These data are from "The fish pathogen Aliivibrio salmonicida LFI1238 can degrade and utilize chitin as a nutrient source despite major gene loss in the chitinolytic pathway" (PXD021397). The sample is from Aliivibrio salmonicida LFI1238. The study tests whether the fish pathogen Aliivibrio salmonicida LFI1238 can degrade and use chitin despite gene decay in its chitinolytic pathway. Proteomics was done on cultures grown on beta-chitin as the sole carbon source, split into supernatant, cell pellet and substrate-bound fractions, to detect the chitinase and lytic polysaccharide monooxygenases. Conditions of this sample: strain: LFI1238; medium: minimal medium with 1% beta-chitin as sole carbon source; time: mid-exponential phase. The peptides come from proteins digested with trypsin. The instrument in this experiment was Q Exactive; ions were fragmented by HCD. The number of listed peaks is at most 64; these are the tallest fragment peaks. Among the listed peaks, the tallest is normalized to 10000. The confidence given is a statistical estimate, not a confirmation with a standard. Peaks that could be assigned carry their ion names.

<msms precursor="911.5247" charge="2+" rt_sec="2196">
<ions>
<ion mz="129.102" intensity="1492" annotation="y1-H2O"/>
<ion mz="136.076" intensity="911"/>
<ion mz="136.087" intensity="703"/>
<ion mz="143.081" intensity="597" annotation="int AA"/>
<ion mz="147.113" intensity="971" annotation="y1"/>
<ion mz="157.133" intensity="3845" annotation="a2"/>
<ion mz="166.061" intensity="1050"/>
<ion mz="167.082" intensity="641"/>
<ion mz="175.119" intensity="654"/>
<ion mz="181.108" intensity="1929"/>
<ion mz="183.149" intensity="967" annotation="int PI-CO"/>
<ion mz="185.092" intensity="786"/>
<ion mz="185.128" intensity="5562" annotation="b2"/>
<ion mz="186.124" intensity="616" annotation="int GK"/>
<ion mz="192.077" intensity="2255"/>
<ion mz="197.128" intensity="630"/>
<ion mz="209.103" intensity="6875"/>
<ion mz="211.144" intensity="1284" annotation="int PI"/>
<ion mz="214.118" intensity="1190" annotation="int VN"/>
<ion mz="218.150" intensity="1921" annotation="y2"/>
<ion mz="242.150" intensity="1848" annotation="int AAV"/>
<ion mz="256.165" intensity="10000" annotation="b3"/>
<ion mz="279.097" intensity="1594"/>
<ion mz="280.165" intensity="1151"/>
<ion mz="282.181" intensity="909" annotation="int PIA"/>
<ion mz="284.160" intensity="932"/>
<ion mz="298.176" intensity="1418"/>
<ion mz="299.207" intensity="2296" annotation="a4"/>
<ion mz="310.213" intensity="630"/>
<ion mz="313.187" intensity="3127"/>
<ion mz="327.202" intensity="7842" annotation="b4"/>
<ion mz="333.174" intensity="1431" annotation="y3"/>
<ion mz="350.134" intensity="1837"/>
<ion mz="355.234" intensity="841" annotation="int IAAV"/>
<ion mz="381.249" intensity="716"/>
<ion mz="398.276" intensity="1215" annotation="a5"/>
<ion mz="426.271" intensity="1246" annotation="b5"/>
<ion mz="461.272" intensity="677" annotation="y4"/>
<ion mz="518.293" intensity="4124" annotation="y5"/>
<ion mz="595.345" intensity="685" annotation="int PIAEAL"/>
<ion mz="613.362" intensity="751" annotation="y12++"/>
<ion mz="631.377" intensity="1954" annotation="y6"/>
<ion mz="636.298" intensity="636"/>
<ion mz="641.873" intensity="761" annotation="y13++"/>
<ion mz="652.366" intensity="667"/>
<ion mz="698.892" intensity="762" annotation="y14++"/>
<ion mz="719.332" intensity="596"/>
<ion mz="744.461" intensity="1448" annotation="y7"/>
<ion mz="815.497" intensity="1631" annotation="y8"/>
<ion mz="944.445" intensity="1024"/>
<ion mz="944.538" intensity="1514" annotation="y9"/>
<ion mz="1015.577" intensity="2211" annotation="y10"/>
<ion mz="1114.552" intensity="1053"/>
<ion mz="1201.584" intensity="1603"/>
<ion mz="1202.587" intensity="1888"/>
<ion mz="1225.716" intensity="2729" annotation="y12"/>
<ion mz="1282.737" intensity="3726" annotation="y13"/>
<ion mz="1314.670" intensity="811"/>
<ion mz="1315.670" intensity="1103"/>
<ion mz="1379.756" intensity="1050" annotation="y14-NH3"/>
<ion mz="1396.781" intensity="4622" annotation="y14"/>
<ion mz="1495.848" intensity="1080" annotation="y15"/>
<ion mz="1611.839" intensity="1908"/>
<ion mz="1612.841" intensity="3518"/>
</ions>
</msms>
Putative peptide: AIAAVNGPIAEALIGKDAK
Probability: 99%
Modified residues: none; Formula: C81H140N22O25; Error: -0.6 ppm; Cleavages seen: 16 of 18; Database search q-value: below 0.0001
Likely also present: AHPSLLSGLSVEYYGAR/2 at m/z 910.47, with y1 175.119 | b2 209.103 | y8 944.445 | y10 1114.552 | y11 1201.584 | y12 1314.670 | y15 1611.839